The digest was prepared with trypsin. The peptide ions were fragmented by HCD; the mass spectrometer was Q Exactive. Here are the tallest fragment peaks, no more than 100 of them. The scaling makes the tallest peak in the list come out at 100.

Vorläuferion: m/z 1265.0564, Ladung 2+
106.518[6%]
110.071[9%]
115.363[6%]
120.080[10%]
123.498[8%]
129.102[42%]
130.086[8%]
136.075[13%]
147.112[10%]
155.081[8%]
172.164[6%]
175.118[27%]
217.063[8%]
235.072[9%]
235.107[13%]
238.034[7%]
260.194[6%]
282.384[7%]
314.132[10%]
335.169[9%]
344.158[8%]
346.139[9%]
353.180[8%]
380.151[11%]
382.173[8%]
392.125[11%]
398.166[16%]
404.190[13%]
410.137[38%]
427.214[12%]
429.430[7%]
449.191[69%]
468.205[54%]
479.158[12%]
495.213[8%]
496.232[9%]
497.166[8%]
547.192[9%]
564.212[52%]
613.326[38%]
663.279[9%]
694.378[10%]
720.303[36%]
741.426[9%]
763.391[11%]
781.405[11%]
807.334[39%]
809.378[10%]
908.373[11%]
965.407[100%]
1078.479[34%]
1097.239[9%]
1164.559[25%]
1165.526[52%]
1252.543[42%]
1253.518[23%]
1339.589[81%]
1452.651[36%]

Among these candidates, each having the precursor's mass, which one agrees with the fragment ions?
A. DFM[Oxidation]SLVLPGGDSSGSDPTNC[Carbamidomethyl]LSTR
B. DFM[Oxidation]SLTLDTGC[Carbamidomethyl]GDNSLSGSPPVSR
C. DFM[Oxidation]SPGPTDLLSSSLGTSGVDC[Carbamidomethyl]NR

Option C: DFM[Oxidation]SPGPTDLLSSSLGTSGVDC[Carbamidomethyl]NR. b and y ions that find a matching peak: 3 for A, 3 for B and 15 for C.

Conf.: probable
Fragment matches: 965.407 (y9), 1339.589 (y13), 449.191 (y3), 468.205 (PGPTD internal), 564.212 (y4), 1165.526 (y11), 1252.543 (y12), 807.334 (y7), 410.137 (b3), 1452.651 (y14), 720.303 (y6), 1078.479 (y10), 175.118 (y1), 235.107 (a2), 427.214 (PTDL internal), 479.158 (b4-18), 392.125 (b3-18), 908.373 (y8), 314.132 (PTD internal), 120.080 (imm. F), 235.072 (M[Oxidation]S internal), 346.139 (b3-64), 547.192 (y4-17), 663.279 (y5), 497.166 (b4), 155.081 (PG internal), 217.063 (M[Oxidation]S-18 internal), 353.180 (PGPT internal)